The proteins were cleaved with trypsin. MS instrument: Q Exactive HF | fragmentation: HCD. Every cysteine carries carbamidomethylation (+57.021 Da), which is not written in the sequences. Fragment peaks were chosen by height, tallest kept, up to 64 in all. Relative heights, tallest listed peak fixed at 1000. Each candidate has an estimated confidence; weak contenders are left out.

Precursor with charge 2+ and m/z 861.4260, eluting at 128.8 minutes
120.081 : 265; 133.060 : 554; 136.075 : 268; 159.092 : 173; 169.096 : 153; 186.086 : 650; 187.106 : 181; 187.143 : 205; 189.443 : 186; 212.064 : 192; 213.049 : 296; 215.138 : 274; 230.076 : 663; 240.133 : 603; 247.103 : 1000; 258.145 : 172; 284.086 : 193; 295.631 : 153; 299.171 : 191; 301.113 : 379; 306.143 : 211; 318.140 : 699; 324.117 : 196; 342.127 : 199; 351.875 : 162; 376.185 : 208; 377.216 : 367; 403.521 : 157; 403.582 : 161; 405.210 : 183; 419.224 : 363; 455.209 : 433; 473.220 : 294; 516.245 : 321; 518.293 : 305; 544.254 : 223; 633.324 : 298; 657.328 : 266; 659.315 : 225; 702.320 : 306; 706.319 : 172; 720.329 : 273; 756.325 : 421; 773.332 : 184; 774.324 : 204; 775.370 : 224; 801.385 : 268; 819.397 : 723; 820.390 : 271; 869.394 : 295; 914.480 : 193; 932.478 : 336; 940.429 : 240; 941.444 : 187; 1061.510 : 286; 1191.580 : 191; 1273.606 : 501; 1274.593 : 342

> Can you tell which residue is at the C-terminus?
Asparagine, i.e. N.

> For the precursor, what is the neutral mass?
Neutral mass = 2 × (m/z − 1.00728) = 1720.837 Da.

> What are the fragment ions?
247.103 [y2]; 819.397 [b7]; 318.140 [y3]; 230.076 [y2-NH3]; 186.086 [AN internal]; 240.133 [b3-H2O]; 133.060 [y1]; 1273.606 [b11-H2O]; 301.113 [y3-NH3]; 377.216 [a4]; 419.224 [SAFI internal]; 932.478 [b8]; 518.293 [b5]; 633.324 [b6]; 473.220 [IEET internal]; 1061.510 [b9]; 215.138 [TI internal]; 801.385 [b7-H2O]; 120.081 [imm(F)]; 306.143 [SAF internal]; 376.185 [FID internal]; 187.143 [TI-CO internal]; 914.480 [b8-H2O]; 299.171 [IAN internal]; 773.332 [y7-NH3]; 405.210 [b4]; 187.106 [b2]; 159.092 [imm(W)]; 258.145 [b3]; 169.096 [b2-H2O]

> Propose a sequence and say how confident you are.
VSAFIDWIEETIANN
Confidence in the match: firm, 99%

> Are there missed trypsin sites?
None.

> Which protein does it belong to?
Chymotrypsin-like elastase family member 3B (Cela3b, Q9CQ52, Mus musculus), residues 255 to 269 (shared; other genes: 1).

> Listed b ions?
b2, b3, b4, b5, b6, b7, b8 and b9.

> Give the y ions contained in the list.
y1, y2 and y3.